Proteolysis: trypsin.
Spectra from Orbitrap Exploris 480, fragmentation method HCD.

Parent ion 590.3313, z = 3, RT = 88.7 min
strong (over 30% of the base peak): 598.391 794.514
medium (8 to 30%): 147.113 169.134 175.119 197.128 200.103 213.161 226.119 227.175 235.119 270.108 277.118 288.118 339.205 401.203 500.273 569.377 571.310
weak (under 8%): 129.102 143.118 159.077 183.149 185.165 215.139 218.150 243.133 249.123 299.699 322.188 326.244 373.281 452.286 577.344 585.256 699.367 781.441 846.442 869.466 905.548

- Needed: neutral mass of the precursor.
  The value is 1767.972 Da, the product of (m/z − 1.00728) and 3.

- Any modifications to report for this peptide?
  Negative.

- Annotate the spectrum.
  y1 147.113, y3 373.281, y5 598.391, y5 2+ 299.699, y7 794.514, b2 159.077, b3 288.118, b4 401.203, b5 500.273, b6 571.310, b7 699.367, b8 846.442, y1-H2O 129.102, y8-H2O 905.548, b3-H2O 270.108, int PV-CO 169.134, int LV-CO 185.165, int PV 197.128, int AQ 200.103, int LV 213.161, int EL-CO 215.139, int PQ 226.119, int LL 227.175, int EL 243.133, int FE-CO 249.123, int FE 277.118, int PQL 339.205, int PQLL 452.286

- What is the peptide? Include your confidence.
  - ASELVAQFEPVPQLLK (99%)